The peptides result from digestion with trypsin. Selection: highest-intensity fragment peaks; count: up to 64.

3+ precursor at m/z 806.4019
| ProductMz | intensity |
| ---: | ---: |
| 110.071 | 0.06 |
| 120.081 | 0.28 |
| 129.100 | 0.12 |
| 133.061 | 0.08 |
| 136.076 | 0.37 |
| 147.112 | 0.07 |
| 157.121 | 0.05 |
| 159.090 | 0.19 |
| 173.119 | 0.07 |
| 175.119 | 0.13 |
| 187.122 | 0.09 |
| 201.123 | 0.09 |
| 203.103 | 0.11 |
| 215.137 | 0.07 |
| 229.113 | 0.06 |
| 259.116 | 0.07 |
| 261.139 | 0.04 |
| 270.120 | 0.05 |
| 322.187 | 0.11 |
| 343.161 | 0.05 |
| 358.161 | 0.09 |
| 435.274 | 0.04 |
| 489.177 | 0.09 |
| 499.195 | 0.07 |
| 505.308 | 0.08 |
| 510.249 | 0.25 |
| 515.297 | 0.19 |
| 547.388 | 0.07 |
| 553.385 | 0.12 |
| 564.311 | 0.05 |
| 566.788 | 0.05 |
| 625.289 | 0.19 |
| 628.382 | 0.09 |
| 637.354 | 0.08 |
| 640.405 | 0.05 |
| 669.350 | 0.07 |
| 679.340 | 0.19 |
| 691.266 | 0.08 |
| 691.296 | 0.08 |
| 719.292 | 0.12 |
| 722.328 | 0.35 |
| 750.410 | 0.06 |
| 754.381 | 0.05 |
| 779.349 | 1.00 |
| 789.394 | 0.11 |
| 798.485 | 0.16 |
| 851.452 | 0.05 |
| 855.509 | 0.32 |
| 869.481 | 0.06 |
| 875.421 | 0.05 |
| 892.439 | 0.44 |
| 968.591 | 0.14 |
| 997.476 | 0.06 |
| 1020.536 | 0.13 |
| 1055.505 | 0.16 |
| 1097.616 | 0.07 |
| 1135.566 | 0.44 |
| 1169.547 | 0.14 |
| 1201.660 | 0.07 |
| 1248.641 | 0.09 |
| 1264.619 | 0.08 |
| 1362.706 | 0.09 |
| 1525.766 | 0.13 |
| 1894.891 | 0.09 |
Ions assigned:
m/z 175.119: y1
m/z 510.249: y4
m/z 625.289: y5
m/z 722.328: y6
m/z 779.349: y7
m/z 892.439: y8
m/z 1055.505: y9
m/z 1169.547: y10
m/z 322.187: b3
m/z 435.274: b4
m/z 564.311: b5
m/z 679.340: b6
m/z 1020.536: b9
m/z 1135.566: b10
m/z 1248.641: b11
m/z 1362.706: b12
m/z 1525.766: b13
m/z 875.421: y8-NH3
m/z 1264.619: y11-H2O
m/z 754.381: b13-H2O^2+
m/z 343.161: internal-DLN
m/z 358.161: internal-IED
m/z 110.071: Imm-H
m/z 120.081: Imm-F
m/z 136.076: Imm-Y
Proposed sequence: AHLIEDVIEDLNYLGPDGFMR, secure, 99%
Modified residues: none
Calculated monoisotopic mass: 2416.1733 Da
Bonds covered: 14 of 20
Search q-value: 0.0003